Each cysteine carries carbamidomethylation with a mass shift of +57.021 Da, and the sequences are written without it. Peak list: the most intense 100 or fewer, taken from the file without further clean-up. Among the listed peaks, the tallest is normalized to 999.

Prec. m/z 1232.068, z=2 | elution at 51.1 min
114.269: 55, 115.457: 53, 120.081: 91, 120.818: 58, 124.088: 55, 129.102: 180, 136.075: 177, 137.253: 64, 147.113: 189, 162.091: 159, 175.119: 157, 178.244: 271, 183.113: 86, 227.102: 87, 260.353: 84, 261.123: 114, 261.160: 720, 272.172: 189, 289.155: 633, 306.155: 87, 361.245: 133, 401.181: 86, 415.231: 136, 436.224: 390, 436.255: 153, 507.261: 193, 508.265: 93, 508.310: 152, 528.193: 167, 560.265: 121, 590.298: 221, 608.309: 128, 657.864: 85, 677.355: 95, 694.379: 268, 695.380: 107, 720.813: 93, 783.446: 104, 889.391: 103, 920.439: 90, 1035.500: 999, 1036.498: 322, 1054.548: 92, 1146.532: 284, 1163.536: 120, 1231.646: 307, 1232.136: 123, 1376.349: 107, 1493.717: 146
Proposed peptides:
* [+26.0157]-VYFATM[+15.9949]NTTTQQPEDGEFTLK (85%)
* other (15%)
PTMs: an acetaldehyde adduct on the N-terminus and oxidation on M6 | Theoretical neutral mass: 2462.1312 Da | Intensity explained: 66% | Precursor neutral mass: 2462.121 Da | Residues whose order the peaks leave open: V1-Y2, M6-T8, T9-Q12, P13-D15, G16-E17, T19-L20
Peak identities:
- y_9, 1035.500
- a_2, 261.160
- b_2, 289.155
- b_3, 436.224
- y_9 isotope, 1036.498
- y_10-NH3, 1146.532
- y_6, 694.379
- b_5-H2O, 590.298
- b_4, 507.261
- y_1, 147.113
- y_1-H2O, 129.102
- imm. Y, 136.075
- internal-PEDGE, 528.193
- y_4, 508.310
- y_13, 1493.717
- y_3, 361.245
- b_5, 608.309
- y_6 isotope, 695.380
- y_6-NH3, 677.355
- b_4 isotope, 508.265
- imm. F, 120.081
- y_8-H2O, 920.439
- internal-PE, 227.102

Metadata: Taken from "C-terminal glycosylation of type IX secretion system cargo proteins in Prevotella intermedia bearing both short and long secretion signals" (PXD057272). The sample comes from Prevotella intermedia ATCC 25611 = DSM 20706. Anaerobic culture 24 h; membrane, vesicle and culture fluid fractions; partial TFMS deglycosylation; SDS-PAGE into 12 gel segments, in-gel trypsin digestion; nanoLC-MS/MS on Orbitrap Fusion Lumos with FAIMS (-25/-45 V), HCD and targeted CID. Experimental condition: strain: ATCC 25611; medium: brain-heart infusion and tryptic soy broth with hemin, vitamin K and cysteine; time: 24 h growth. Proteolysis: trypsin. Spectra were acquired on Orbitrap Fusion Lumos.